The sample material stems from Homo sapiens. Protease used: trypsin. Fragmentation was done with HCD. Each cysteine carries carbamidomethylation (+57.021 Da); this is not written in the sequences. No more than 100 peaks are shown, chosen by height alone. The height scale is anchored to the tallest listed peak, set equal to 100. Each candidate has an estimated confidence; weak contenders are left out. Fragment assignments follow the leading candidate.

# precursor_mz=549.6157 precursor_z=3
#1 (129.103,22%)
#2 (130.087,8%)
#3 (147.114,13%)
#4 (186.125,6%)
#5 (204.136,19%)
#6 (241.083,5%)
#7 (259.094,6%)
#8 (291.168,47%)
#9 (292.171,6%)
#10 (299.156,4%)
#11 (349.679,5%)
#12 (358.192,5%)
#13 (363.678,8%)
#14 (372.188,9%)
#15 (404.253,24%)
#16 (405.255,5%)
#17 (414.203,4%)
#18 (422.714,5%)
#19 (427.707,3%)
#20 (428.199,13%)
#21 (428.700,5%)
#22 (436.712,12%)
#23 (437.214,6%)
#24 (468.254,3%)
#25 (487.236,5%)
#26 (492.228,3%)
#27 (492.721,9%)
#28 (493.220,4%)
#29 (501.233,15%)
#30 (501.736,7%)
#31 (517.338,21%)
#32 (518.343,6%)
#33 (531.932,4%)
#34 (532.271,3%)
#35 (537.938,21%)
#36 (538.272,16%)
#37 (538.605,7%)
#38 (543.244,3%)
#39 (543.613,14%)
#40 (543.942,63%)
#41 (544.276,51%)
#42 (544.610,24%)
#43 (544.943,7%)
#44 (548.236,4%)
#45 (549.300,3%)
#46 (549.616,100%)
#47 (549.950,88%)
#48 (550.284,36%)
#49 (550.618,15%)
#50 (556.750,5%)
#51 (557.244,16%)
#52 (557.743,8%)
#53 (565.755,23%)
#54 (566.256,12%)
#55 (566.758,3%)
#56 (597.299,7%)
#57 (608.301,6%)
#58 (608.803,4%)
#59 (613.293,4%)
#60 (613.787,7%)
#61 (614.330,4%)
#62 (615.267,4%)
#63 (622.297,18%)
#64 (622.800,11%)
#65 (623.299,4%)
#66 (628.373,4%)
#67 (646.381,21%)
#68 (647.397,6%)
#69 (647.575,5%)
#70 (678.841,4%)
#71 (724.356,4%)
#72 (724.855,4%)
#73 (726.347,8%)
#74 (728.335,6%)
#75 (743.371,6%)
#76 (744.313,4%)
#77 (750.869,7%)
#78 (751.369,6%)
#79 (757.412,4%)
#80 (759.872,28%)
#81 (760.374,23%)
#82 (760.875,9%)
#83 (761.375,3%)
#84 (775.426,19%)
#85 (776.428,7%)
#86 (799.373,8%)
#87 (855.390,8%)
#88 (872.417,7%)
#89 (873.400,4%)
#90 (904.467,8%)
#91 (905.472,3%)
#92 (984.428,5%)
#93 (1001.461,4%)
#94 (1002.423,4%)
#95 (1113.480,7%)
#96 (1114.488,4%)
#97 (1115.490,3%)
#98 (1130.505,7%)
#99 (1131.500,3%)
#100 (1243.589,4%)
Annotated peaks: 147.114 [y1], 204.136 [y2], 291.168 [y3], 404.253 [y4], 517.338 [y5], 646.381 [y6], 775.426 [y7], 904.467 [y8], 724.356 [y12^2+], 759.872 [y13^2+], 614.330 [b5], 743.371 [b6], 372.188 [b6^2+], 872.417 [b7], 436.712 [b7^2+], 1001.461 [b8], 501.233 [b8^2+], 1130.505 [b9], 565.755 [b9^2+], 1243.589 [b10], 622.297 [b10^2+], 678.841 [b11^2+], 750.869 [b13^2+], 129.103 [y1-H2O], 130.087 [y1-NH3], 186.125 [y2-H2O], 628.373 [y6-H2O], 757.412 [y7-H2O], 597.299 [b5-NH3], 299.156 [b5-NH3^2+], 726.347 [b6-NH3], 363.678 [b6-NH3^2+], 855.390 [b7-NH3], 427.707 [b7-H2O^2+], 428.199 [b7-NH3^2+], 984.428 [b8-NH3], 492.228 [b8-H2O^2+], 492.721 [b8-NH3^2+], 1113.480 [b9-NH3], 556.750 [b9-H2O^2+], 557.244 [b9-NH3^2+], 613.293 [b10-H2O^2+], 613.787 [b10-NH3^2+], 543.613 [parent-H2O^3+], 543.942 [parent-NH3^3+], 549.616 [parent^3+], 241.083 [int. EE-H2O], 259.094 [int. EE], 292.171 [y3 M+1], 405.255 [y4 M+1], 428.700 [b7-NH3^2+ M+1], 437.214 [b7^2+ M+1], 493.220 [b8-NH3^2+ M+1], 501.736 [b8^2+ M+1], 518.343 [y5 M+1], 544.276 [parent-NH3^3+ M+1], 544.610 [parent-NH3^3+ M+2], 544.943 [parent-NH3^3+ M+3], 549.950 [parent^3+ M+1], 550.284 [parent^3+ M+2], 550.618 [parent^3+ M+3], 557.743 [b9-NH3^2+ M+1], 566.256 [b9^2+ M+1], 566.758 [b9^2+ M+2], 622.800 [b10^2+ M+1], 623.299 [b10^2+ M+2], 724.855 [y12^2+ M+1], 751.369 [b13^2+ M+1], 760.374 [y13^2+ M+1], 760.875 [y13^2+ M+2], 761.375 [y13^2+ M+3], 776.428 [y7 M+1], 905.472 [y8 M+1], 1114.488 [b9-NH3 M+1], 1115.490 [b9-NH3 M+2], 1131.500 [b9 M+1]
Candidate: KAREEEEEELLSGK (99%)
Modifications: none; Elemental formula: C68H115N19O28; Monoisotopic mass: 1645.8159 Da; Matched intensity: 88%; Source protein: Calreticulin-3 (CALR3, Q96L12); Species: Homo sapiens; Observed mass: 1645.825 Da